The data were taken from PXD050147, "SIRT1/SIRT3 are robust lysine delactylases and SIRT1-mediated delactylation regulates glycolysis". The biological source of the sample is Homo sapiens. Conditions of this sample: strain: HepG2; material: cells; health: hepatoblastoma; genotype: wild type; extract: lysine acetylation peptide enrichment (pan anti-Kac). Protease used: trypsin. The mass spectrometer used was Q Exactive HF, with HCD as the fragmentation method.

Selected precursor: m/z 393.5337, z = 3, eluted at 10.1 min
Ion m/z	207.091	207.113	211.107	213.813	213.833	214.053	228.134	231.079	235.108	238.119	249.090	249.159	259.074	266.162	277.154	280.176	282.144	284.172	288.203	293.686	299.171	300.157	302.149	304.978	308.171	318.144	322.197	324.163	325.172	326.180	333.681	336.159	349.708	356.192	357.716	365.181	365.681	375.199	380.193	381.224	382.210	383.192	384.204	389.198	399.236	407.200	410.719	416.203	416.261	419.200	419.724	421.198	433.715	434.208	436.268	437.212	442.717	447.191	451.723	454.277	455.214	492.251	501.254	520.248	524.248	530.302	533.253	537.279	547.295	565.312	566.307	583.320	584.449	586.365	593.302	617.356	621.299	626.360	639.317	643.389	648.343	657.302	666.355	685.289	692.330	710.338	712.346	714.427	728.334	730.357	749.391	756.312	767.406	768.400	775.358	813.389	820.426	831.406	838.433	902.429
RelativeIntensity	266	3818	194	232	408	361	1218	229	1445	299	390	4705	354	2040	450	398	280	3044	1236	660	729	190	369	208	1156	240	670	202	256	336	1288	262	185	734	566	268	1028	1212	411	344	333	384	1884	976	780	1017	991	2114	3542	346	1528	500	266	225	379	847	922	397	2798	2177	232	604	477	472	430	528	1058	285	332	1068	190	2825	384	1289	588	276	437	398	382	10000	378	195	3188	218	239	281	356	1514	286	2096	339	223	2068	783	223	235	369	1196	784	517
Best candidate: LYATM(+15.99)EK(+42.01)HK - confident
Mods: oxidation on M5 and acetylation on K7 | Elemental formula: C52H83N13O16S | Calculated mass: 1177.5801 Da | Intensity explained: 45% | Order not shown by the fragments: H8-K9
Interpreted peaks: a2 249.16; y2-H2O 266.16; b2 277.15; y2 284.17; y5-CH4SO(2+) 333.68; y5(2+) 365.68; y6-CH4SO(2+) 384.20; y6-H2O(2+) 407.20; y6(2+) 416.20; internal EK(+42.01)H-H2O 419.20; y7-CH4SO(2+) 419.72; y3-H2O 436.27; internal EK(+42.01)H 437.21; y7-H2O(2+) 442.72; internal M(+15.99)EK(+42.01) 447.19; y7(2+) 451.72; y3 454.28; y8-CH4SO(2+) 501.25; y8-H2O(2+) 524.25; y8(2+) 533.25; y4-H2O 565.31; y4 583.32; y5-CH4SO 666.36; y5-H2O 712.35; y5 730.36; y6-CH4SO 767.41; y6-H2O 813.39; y6 831.41